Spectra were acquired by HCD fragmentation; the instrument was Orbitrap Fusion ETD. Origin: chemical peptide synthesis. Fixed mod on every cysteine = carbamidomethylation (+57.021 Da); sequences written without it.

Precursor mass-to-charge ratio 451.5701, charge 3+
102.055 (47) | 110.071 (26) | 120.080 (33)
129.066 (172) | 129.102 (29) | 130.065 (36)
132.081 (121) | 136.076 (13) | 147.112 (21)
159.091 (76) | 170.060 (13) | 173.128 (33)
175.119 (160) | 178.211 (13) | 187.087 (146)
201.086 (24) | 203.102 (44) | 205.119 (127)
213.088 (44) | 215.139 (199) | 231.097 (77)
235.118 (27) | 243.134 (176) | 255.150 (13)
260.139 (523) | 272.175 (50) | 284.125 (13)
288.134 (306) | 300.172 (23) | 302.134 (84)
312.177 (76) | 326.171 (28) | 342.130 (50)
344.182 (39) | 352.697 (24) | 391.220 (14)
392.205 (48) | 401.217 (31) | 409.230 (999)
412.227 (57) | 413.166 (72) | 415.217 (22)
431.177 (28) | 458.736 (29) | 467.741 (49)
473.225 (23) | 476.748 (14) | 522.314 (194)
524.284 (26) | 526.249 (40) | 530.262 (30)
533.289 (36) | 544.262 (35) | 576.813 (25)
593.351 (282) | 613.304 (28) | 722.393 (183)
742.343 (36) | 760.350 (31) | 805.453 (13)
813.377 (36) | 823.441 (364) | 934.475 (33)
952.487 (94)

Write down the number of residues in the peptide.
11 amino acid residues.

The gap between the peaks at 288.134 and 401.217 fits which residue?
The two peaks differ by 113.083; this matches leucine or isoleucine (L/I), residue mass 113.084.

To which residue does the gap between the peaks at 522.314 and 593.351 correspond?
The interval measures 71.037 and matches alanine (A), residue mass 71.037.

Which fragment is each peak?
102.055 (immonium E) | 110.071 (immonium H) | 159.091 (immonium W) | 175.119 (y1+) | 201.086 (internal-EA) | 203.102 (internal-ET-CO) | 205.119 (y3++) | 213.088 (internal-ET-H2O) | 215.139 (internal-LE-CO) | 231.097 (internal-ET) | 235.118 (internal-PH) | 243.134 (internal-LE) | 260.139 (a2+) | 272.175 (internal-WL-CO) | 284.125 (internal-TEA-H2O) | 288.134 (b2+) | 300.172 (internal-WL) | 302.134 (internal-TEA) | 312.177 (y2+) | 326.171 (internal-LET-H2O) | 344.182 (internal-LET) | 352.697 (y6-H2O++) | 391.220 (y3-H2O+) | 392.205 (y3-NH3+) | 401.217 (b3+) | 409.230 (y3+) | 412.227 (y7++) | 415.217 (internal-TEAL) | 431.177 (internal-ETEA) | 467.741 (y8-H2O++) | 473.225 (internal-LETE) | 476.748 (y8++) | 522.314 (y4+) | 524.284 (y9-H2O++) | 530.262 (b4+) | 533.289 (y9++) | 593.351 (y5+) | 613.304 (b5-H2O+) | 722.393 (y6+) | 742.343 (b6-H2O+) | 760.350 (b6+) | 813.377 (b7-H2O+) | 823.441 (y7+) | 934.475 (y8-H2O+) | 952.487 (y8+)

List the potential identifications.
TWLETEALPHR
Estimated probability: 0.99

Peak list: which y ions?
y1, y2, y3, y4, y5, y6, y7, y8 and y9.

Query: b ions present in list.
b2, b3, b4 and b6.

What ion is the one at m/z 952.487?
The signal at m/z 952.487 is annotated y8+: the last 8 residues (ETEALPHR), charge 1+.

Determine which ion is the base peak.
The annotation at m/z 409.230 is y3+, which stands for the last 3 residues (PHR), charge 1+.